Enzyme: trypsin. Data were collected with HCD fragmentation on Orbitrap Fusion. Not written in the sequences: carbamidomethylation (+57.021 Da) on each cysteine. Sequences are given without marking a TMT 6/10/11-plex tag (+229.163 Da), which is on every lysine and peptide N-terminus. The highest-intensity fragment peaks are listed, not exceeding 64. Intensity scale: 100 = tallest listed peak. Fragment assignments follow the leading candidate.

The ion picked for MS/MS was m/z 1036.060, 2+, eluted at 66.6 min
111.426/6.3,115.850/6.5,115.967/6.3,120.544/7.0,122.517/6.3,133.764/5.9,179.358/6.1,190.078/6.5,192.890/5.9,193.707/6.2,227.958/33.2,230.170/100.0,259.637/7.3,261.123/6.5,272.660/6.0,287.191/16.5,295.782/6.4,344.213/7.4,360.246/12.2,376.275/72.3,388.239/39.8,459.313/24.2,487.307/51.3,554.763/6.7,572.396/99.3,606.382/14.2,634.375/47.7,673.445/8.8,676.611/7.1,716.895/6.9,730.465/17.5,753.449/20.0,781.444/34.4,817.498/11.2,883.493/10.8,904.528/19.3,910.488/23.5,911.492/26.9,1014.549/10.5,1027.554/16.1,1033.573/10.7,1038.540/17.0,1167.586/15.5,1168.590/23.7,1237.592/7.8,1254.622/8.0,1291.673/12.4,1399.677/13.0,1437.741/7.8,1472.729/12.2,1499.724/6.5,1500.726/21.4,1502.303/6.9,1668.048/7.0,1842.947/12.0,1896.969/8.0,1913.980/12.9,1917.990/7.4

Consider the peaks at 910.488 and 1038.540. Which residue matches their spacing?
Observed difference: 128.052. Matching residue: glutamine (Q). Residue mass: 128.059.

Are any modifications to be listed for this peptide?
The answer is no.

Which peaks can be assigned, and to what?
376.275 -> y1, 572.396 -> y3, 673.445 -> y4, 730.465 -> y5, 817.498 -> y6, 904.528 -> y7, 1033.573 -> y8, 1437.741 -> y11, 287.191 -> b1, 388.239 -> b2, 487.307 -> b3, 634.375 -> b4, 781.444 -> b5, 910.488 -> b6, 1038.540 -> b7, 1167.586 -> b8, 1254.622 -> b9, 1499.724 -> b12, 1237.592 -> b9-NH3, 360.246 -> a2, 459.313 -> a3, 606.382 -> a4, 753.449 -> a5, 1027.554 -> parent-NH3 2+, 230.170 -> cleaved tag, 911.492 -> b6 13C

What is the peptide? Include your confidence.
GTVFFEQESSGTPVK
Est. probability: 99%
Runners-up: n/a

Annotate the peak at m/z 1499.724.
The identity of the m/z 1499.724 peak is b12: the first 12 residues (GTVFFEQESSGT), charge 1+.

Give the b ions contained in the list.
b1, b2, b3, b4, b5, b6, b7, b8, b9 and b12.

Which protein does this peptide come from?
Superoxide dismutase [Cu-Zn] (Sod1, P61851), residues 15 to 29.

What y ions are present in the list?
y1, y3, y4, y5, y6, y7, y8 and y11.